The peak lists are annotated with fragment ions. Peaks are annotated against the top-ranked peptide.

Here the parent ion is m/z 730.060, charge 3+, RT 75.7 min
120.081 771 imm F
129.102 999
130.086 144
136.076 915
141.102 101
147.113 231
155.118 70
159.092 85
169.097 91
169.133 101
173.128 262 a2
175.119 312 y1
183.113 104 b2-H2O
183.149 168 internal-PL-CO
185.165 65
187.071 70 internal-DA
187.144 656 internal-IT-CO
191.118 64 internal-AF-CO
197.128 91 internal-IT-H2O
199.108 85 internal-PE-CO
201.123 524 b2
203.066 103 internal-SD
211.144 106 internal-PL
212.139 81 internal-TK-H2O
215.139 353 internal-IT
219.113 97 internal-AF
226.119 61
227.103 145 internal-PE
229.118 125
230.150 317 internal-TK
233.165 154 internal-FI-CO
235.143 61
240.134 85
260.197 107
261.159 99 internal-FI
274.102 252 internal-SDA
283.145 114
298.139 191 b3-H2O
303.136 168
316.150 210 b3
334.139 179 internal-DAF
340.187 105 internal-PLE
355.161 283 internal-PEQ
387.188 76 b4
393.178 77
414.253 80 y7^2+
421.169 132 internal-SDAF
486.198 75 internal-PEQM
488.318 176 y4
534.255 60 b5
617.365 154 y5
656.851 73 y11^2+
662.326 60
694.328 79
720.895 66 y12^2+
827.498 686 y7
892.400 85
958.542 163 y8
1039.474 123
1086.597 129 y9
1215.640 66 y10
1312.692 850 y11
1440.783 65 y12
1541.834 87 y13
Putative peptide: LSDAFITKPEQMPLELTVR
How sure: 99%
Mods: none
Monoisotopic mass: 2187.1609 Da
Intensity explained: 69%
Bonds covered: 14 of 18
Neutral mass: 2187.158 Da

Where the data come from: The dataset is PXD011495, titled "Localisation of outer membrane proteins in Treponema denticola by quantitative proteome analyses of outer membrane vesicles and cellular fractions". The sample was sourced from Treponema denticola ATCC 35405. The enzyme used for digestion was trypsin. Source instrument: Q Exactive.